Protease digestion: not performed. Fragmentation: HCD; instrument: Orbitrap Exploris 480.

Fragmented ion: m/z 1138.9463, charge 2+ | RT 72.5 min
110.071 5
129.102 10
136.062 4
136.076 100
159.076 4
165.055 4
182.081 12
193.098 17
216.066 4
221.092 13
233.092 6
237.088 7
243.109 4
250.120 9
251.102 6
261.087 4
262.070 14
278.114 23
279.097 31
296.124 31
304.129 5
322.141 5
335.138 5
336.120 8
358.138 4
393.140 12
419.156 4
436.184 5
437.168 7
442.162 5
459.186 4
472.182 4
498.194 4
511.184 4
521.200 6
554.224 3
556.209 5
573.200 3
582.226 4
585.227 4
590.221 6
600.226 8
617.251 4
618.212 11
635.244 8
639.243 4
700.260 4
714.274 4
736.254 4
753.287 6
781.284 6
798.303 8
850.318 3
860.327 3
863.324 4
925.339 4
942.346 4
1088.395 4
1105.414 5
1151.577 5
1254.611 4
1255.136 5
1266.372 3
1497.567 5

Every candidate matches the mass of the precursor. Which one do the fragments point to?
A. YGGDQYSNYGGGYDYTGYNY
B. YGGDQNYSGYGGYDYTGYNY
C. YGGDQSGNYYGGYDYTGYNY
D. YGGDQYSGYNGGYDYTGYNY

Choice B, YGGDQNYSGYGGYDYTGYNY. Series b and y, matched ions: 10 for A, 13 for B, 11 for C and 10 for D.

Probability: 99%
What each peak is: 136.076: Y immonium, 296.124: y_2, 279.097: y_2-NH3, 278.114: b_3, 193.098: a_2, 221.092: b_2, 182.081: y_1, 393.140: b_4, 618.212: b_6-NH3, 250.120: a_3, 798.303: b_7, 336.120: int. GYD, 600.226: y_5-NH3, 635.244: b_6, 437.168: int. DYTG, 233.092: int. YS-H2O, 251.102: int. YS, 521.200: b_5, 781.284: b_7-NH3, 1105.414: b_10, 1497.567: b_14, 322.141: int. YTG, 436.184: int. TGYN, 304.129: int. YTG-H2O, 442.162: y_3-NH3, 617.251: y_5, 358.138: int. DQN, 243.109: int. QN, 159.076: int. TG, 925.339: b_9-NH3, 459.186: y_3, 1088.395: b_10-NH3, 942.346: b_9